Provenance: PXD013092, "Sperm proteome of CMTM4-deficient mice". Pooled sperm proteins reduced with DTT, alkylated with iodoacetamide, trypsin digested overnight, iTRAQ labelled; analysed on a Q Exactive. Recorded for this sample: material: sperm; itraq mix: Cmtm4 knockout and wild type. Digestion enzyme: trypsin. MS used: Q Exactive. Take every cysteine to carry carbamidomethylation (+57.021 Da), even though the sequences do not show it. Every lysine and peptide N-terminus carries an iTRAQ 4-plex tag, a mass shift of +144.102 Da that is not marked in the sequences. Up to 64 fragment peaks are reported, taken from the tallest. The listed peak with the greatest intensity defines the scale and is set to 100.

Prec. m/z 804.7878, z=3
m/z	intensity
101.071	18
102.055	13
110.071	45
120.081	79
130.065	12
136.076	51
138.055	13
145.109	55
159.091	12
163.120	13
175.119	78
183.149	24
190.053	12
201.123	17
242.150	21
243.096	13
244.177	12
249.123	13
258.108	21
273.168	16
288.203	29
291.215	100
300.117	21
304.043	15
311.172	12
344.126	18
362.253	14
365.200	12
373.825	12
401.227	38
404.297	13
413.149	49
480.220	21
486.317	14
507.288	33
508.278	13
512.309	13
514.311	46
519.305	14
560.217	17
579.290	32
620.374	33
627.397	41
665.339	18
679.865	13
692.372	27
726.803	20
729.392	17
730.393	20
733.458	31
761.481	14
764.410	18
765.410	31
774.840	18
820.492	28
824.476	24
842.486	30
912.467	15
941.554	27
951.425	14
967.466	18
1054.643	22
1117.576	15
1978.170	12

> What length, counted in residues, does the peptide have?
Its length is 19 residues.

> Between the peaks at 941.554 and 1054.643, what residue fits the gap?
Gap: 113.089 | Match: leucine or isoleucine (L/I) | Residue mass: 113.084

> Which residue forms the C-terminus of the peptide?
K, that is, lysine.

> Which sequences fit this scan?
GAQLLSQVLLQCHSLLSEK (99%)

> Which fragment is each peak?
Q immonium: 101.07
E immonium: 102.06
H immonium: 110.07
intact tag: 145.11
b2: 273.17
y1: 291.22
b3: 401.23
a4: 486.32
y3: 507.29
b4: 514.31
y4: 620.37
b5: 627.40
y10^2: 679.87
y5: 733.46
y6: 820.49
b7-H2O: 824.48
b7: 842.49
b8: 941.55
b9: 1054.64
y8: 1117.58